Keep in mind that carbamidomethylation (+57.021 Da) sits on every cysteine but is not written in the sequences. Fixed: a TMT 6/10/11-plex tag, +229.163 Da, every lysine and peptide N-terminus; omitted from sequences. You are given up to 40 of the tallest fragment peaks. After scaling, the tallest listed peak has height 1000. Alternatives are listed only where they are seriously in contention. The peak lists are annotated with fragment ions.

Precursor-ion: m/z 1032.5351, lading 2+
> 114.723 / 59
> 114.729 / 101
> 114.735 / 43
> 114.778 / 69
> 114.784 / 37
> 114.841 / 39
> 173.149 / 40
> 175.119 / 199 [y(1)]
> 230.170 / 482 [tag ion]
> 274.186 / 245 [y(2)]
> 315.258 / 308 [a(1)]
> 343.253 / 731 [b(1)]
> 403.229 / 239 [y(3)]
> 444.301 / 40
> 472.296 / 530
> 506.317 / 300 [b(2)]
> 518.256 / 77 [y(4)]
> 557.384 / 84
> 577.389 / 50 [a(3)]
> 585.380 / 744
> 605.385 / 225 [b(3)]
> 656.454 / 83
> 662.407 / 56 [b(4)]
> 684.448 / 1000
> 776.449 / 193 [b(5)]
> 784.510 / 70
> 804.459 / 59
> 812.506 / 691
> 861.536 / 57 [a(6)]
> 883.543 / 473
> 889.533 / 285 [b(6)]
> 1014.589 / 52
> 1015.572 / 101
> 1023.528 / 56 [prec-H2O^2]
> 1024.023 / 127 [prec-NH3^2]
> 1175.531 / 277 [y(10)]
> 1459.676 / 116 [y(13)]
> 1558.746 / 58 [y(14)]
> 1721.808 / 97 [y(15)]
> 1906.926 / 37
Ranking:
#1 IYVGNLPWSASEDEVR | 99%
Modified residues: only the fixed ones; Precursor error: +1.4 ppm; Explained intensity: 49%; Backbone bonds with an ion: 10 of 15; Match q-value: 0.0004; Measured neutral mass: 2063.056 Da; Cleavage: one end was not made by the enzyme; Order taken from the database: P7-E12

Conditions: This one is from Oceanidesulfovibrio marinus. Recorded for this sample: run type: fraction series; strain: CS1; material: cells. The protease used was trypsin. The instrument in this experiment was Q Exactive Plus; ions were fragmented by HCD.